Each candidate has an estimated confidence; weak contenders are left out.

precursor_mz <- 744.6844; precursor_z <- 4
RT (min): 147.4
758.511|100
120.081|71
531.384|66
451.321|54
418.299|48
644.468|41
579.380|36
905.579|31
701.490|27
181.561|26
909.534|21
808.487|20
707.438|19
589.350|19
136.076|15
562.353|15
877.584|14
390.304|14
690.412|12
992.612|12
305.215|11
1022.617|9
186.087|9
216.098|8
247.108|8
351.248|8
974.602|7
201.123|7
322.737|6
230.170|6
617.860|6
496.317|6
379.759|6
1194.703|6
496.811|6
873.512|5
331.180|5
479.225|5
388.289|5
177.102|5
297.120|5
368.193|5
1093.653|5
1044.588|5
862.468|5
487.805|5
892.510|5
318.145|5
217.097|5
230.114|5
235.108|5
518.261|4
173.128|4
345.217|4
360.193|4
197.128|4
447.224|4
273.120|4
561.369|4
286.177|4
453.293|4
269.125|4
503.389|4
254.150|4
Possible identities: {"[+304.2071]-IILGGFSQGGALSLYTALTTQQK[+304.2071]": "confident, 99%"}
PTMs: a TMTpro tag on the N-terminus and a TMTpro tag on K23; Elemental formula: C123[13C]14H225N29[15N]4O39; Error: +3.2 ppm; Bonds covered: 15 of 22; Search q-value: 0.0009; Species: Homo sapiens; Residues the ladder does not order: Q8-Y15
Peak assignments: y1 +K[+304.2071] = 451.321, y2 +Q = 579.380, y3 +Q = 707.438, y4 +T = 808.487, y5 +T = 909.534, y6 +L = 1022.617, y7 +A = 1093.653, y8 +T = 1194.703, b1 +[+304.2071]-I = 418.299, b2 +I = 531.384, b3 +L = 644.468, b4 +G = 701.490, b5 +G = 758.511, b6 +F = 905.579, b7 +S = 992.612, y2-18 = 561.369, y2-17 = 562.353, y3-17 = 690.412, y5-17 = 892.510, b7-18 = 974.602, a1 = 390.304, a2 = 503.389, a6 = 877.584, int LS-28 = 173.128, int QG = 186.087, int LS = 201.123, int SQ = 216.098, int FS-18 = 217.097, int TQ = 230.114, int FS = 235.108, int SQG = 273.120, int TAL = 286.177, imm. F = 120.081, imm. Y = 136.076, tag ion = 305.215

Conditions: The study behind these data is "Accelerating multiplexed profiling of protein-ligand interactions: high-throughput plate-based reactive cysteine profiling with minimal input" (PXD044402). The biological material was derived from Homo sapiens. Recorded for this sample: strain: HEK293T; material: cell lysate; extract: DBIA-labelled cysteine peptides, streptavidin enrichment. The digesting enzyme was trypsin. MS2 spectra: HCD, acquired on Orbitrap Eclipse.